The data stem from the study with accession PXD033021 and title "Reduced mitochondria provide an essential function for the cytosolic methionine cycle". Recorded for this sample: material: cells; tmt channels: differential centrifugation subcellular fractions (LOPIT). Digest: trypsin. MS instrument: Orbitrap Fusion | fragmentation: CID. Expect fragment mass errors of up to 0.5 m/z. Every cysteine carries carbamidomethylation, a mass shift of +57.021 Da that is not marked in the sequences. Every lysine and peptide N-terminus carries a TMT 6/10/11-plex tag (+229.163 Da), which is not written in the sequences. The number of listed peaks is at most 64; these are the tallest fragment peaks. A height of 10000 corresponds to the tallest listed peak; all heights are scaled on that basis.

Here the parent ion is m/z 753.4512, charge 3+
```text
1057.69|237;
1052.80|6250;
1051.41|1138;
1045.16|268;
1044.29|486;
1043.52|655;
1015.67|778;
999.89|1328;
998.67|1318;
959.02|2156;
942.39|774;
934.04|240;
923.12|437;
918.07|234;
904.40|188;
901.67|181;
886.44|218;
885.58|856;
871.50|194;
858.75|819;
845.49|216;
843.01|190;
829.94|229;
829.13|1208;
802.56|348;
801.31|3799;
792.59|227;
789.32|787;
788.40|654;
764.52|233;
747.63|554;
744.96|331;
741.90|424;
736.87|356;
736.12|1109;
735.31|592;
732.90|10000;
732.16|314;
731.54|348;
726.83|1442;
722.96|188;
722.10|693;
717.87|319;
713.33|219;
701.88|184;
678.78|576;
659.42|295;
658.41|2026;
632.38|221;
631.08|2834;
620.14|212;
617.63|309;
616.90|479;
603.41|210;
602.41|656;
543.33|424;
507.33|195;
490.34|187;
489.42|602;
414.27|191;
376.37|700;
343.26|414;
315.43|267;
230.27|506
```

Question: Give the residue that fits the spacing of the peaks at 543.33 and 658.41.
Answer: The residue mass of aspartate (D) is 115.03, which matches the gap of 115.08.

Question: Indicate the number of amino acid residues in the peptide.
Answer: 14 residues long.

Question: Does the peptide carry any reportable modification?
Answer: No modification to report.

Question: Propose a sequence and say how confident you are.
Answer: IAEDMNKPLGEILK, confident, 99%

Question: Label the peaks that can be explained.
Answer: b1 at 343.26 | y1 at 376.37 | y2 at 489.42 | y2 M+1 at 490.34 | b3 at 543.33 | y3 at 602.41 | y3 M+1 at 603.41 | b7++ at 631.08 | b4 at 658.41 | b4 M+1 at 659.42 | y4 at 731.54 | b9++ at 736.12 | b10++ at 764.52 | y5 at 788.40 | b5 at 789.32 | y10++ at 801.31 | b11++ at 829.13 | y11++ at 858.75 | b12++ or b6-H2O at 885.58 | y12++ at 923.12 | y13++ at 959.02 | y7 at 998.67

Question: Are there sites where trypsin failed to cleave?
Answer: Missed sites: 0.